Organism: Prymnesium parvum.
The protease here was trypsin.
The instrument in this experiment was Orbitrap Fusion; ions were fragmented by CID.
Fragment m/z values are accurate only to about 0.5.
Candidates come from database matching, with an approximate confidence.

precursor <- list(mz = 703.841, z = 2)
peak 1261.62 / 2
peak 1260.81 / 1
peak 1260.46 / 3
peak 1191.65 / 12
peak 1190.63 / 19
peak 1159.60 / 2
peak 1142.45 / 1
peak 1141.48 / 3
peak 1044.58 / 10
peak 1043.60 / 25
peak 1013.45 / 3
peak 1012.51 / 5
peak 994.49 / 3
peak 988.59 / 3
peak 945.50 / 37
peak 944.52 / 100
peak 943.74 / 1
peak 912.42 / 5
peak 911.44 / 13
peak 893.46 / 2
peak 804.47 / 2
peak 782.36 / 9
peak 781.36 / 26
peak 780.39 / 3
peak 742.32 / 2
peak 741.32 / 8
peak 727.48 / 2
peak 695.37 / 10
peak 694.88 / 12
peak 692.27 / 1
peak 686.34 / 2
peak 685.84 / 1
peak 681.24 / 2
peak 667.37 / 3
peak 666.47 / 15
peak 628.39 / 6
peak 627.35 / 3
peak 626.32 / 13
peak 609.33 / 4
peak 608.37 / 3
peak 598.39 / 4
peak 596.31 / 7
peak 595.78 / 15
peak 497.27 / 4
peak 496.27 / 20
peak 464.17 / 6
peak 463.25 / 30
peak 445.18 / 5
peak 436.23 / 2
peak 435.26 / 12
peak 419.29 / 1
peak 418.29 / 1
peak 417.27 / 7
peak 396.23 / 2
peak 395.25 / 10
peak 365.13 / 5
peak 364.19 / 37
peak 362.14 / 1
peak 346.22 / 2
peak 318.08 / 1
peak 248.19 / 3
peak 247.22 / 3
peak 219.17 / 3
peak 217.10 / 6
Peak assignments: 248.19 = y2 +TK; 395.25 = y3 +F; 496.27 = y4 +T; 609.33 = y5 +L; 666.47 = y6 +G; 781.36 = y7 +D; 944.52 = y8 +Y; 1043.60 = y9 +V; 1190.63 = y10 +F; 595.78 = y10++; 217.10 = b2 +TD; 364.19 = b3 +F; 463.25 = b4 +V; 626.32 = b5 +Y; 741.32 = b6 +D; 911.44 = b8 +GL; 1012.51 = b9 +T; 1159.60 = b10 +F; 1260.46 = b11 +T; 346.22 = b3-H2O; 445.18 = b4-H2O; 608.37 = b5-H2O; 780.39 = b7-H2O; 893.46 = b8-H2O; 994.49 = b9-H2O; 1141.48 = b10-H2O; 435.26 = a4; 598.39 = a5; 694.88 = precursor-H2O++; 365.13 = b3 13C; 396.23 = y3 13C; 464.17 = b4 13C; 497.27 = y4 13C; 627.35 = b5 13C; 667.37 = y6 13C; 742.32 = b6 13C; 782.36 = y7 13C; 912.42 = b8 13C; 945.50 = y8 13C; 1013.45 = b9 13C; 1044.58 = y9 13C; 1142.45 = b10-H2O 13C; 1191.65 = y10 13C
Peptide candidates:
- TDFVYDGLTFTK (99%)
Modified residues: none; Formula: C66H95N13O21; Theoretical neutral mass: 1405.6765 Da; Intensity explained: 89%; Bonds covered: 10 of 11; Protein match: Uncharacterized protein (AB1Y20_010715, A0AB34ISY0); Protein's organism: Prymnesium parvum; Stretches of unproven order: T1-D2